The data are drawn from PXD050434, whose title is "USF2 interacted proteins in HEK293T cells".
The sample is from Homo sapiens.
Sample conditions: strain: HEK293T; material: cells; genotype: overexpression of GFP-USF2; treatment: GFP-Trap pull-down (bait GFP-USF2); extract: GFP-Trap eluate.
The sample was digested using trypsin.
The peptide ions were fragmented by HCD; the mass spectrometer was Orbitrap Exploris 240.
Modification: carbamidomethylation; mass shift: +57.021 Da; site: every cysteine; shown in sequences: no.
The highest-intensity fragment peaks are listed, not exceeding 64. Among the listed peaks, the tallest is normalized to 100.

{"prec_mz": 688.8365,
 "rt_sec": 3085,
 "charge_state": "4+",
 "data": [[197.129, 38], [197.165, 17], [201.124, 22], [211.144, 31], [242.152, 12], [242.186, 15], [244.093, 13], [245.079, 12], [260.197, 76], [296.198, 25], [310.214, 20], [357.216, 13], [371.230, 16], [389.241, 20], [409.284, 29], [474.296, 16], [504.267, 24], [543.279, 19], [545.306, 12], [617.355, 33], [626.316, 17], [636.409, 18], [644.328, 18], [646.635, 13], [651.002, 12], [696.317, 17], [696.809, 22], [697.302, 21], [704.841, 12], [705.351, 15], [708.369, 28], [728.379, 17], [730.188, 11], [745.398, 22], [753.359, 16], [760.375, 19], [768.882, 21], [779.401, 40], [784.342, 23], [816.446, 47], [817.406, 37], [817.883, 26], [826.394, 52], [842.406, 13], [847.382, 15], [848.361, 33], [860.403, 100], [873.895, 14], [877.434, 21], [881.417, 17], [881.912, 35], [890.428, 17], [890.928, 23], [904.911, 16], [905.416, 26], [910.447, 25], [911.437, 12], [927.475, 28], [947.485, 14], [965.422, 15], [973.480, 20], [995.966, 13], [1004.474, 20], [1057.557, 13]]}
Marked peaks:
mz,ion
260.197,y2 +LK
389.241,y3 +E
504.267,y4 +D
617.355,y5 +I
745.398,y6 +Q
816.446,y7 +A
704.841,y12(2+)
768.882,y13(2+) +Q
826.394,y14(2+) +D
890.428,y15(2+) +Q
242.186,b2 +KL
357.216,b3 +D
543.279,b5 +GE
644.328,b6 +T
860.403,b8 +TD
973.480,b9 +L
848.361,b15(2+)
904.911,b16(2+) +L
1004.474,b18(2+) +QA
371.230,y3-18
728.379,y6-17
927.475,y8-17
760.375,y13-17(2+)
817.406,y14-18(2+)
817.883,y14-17(2+)
881.417,y15-18(2+)
881.912,y15-17(2+)
626.316,b6-18
995.966,b18-17(2+)
242.152,internal-LQ
244.093,internal-QD
245.079,internal-DE
890.928,y15(2+) M+1
905.416,b16(2+) M+1
Proposed sequence: KLDGETTDLQDQIAELQAQIDELK with a calcium ion in place of two protons (+37.947 Da); the site is not settled - 90%
Species: Homo sapiens
Observed mass: 2751.317 Da